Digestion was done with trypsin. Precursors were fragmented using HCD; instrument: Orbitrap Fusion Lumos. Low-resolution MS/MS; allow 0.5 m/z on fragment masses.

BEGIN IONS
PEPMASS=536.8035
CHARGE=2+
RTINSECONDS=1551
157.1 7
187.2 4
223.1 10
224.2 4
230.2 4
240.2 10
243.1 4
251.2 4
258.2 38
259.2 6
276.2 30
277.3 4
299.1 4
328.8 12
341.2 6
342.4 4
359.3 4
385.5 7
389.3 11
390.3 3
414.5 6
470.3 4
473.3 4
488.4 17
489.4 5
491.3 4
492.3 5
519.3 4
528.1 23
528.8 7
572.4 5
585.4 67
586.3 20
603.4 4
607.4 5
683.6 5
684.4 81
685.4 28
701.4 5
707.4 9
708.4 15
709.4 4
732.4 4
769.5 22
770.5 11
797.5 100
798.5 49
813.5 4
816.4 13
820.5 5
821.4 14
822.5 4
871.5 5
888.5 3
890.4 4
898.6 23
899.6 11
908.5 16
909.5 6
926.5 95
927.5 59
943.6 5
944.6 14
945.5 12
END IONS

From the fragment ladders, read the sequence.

The precursor, m/z 536.8035 with charge state 2+, has neutral mass 1071.592 Da.

y ladder (C-terminus first), start = water + proton (19.018):
y2 276.2: +257.2 = a gap consistent with A + W, or E + K/Q, or R + T
y3 389.3: +113.1 = L/I
y4 488.4: +99.1 = V
y5 603.4: +115.0 = D
y6 732.4: +129.0 = E
y7 888.5: +156.1 = R
Whole peptide (MH+) minus the last y ion: 184.1 = a gap consistent with A + L/I, or P + S

b ladder from the N-terminus, baseline proton = 1.007:
b? 341.2: +340.2 = an open gap
b? 470.3: +129.1 = E
b? 585.4: +115.1 = D
b? 684.4: +99.0 = V
b? 797.5: +113.1 = L/I
b? 926.5: +129.0 = E
Remainder from the last b ion to MH+ minus water: 128.1 = K/Q

Together the steps give <184.1>REDVLE(K/Q), with each open stretch written as its mass. L = Leu or Ile.

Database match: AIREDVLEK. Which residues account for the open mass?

184.1 Da is AI, whose residues add up to 184.121.
Calculated mass 1071.592 Da; observed 1071.592 Da.

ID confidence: confident
Ions assigned: a2 (157.1), y2-H2O (258.2), y2 (276.2), b3 (341.2), y3 (389.3), y3 isotope (390.3), b4 (470.3), y4 (488.4), y4 isotope (489.4), parent-H2O++ (528.1), b5 (585.4), y5 (603.4), b6 (684.4), b6 isotope (685.4), y6 (732.4), a7 (769.5), b7 (797.5), b7 isotope (798.5), y7-NH3 (871.5), y7 (888.5), a8 (898.6), b8-H2O (908.5), b8 (926.5), b8 isotope (927.5)